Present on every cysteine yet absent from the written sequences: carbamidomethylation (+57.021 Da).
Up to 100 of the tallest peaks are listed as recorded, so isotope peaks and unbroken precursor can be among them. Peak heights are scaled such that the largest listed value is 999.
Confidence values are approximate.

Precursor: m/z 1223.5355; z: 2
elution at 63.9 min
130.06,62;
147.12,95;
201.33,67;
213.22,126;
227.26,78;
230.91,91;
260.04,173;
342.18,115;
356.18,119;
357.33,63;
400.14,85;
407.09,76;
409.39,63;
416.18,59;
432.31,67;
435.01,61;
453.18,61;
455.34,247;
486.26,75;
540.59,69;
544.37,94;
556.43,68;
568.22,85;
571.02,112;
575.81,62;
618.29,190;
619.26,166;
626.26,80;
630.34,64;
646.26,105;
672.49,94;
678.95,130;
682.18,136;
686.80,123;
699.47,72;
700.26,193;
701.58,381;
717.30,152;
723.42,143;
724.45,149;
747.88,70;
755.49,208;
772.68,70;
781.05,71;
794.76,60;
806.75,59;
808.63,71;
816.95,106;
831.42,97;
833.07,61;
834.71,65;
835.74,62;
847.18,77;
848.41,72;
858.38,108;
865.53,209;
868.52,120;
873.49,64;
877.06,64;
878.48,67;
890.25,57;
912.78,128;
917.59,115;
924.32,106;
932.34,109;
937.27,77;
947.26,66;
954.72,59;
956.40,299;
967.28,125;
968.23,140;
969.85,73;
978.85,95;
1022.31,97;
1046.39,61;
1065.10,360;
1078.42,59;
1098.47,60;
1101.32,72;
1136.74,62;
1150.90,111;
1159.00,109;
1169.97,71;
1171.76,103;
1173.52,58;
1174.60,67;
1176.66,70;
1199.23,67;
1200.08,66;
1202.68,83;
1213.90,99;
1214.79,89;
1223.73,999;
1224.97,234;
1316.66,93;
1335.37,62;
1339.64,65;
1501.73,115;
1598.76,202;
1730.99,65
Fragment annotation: 147.12 y1; 260.04 y2; 723.42 y6; 924.32 y8; 1202.68 y10; 1316.66 y11; 1501.73 y13; 1598.76 y14; 865.53 y15^2; 1065.10 y18^2; 618.29 b5; 717.30 b6; 130.06 y1-NH3; 700.26 b6-NH3
Top candidate: SDDNWVMPGKNYDSNNFSDLK, 0.99
PTMs: none; Molecular formula: C105H152N28O38S; Explained intensity: 19%; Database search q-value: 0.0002; Order not shown by the fragments: S1-D3, N4-W5, G9-K10, Y12-D13, S14-N15, N16-D19

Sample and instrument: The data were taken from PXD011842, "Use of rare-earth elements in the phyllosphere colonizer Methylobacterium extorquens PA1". Sample species: Methylorubrum extorquens PA1. Sample conditions: strain: PA1; material: bacterial cells; setting: in planta (Arabidopsis thaliana phyllosphere). The digest was prepared with trypsin. How were the spectra acquired? On Orbitrap Fusion, using HCD. Expect fragment mass errors of up to 0.5 m/z.